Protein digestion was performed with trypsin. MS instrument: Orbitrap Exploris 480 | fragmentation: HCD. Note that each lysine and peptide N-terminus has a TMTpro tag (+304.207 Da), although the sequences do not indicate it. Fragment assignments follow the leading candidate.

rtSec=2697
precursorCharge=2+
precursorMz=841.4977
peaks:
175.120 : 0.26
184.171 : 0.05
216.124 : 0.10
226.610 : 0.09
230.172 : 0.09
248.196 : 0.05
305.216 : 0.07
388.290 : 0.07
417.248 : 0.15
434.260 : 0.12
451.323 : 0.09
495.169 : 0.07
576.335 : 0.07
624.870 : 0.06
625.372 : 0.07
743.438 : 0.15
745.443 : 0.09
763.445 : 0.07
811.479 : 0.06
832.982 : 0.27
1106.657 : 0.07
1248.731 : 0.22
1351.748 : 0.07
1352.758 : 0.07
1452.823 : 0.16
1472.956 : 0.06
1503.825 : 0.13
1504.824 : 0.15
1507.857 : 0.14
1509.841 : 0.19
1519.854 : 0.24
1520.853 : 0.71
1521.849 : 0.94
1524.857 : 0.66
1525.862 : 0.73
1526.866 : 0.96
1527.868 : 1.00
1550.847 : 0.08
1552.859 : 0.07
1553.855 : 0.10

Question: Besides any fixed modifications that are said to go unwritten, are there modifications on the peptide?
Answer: No modification to report.

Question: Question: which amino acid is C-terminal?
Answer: R, that is, arginine.

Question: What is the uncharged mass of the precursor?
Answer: Neutral mass: 1680.981 Da; formula: (m/z − 1.00728) × 2.

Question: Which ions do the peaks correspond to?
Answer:
175.120 y1
417.248 y3
1106.657 y6
1248.731 y8
624.870 y8(2+)
434.260 b1
576.335 b3
832.982 prec-NH3(2+)
305.216 tag ion
625.372 y8(2+) isotope

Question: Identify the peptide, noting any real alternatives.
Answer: EAAKQELER
Posterior probability: 95%

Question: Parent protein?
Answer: Intersectin-2 (Itsn2, Q9Z0R6), residues 449 to 457 (not unique: other genes encoding it, 1).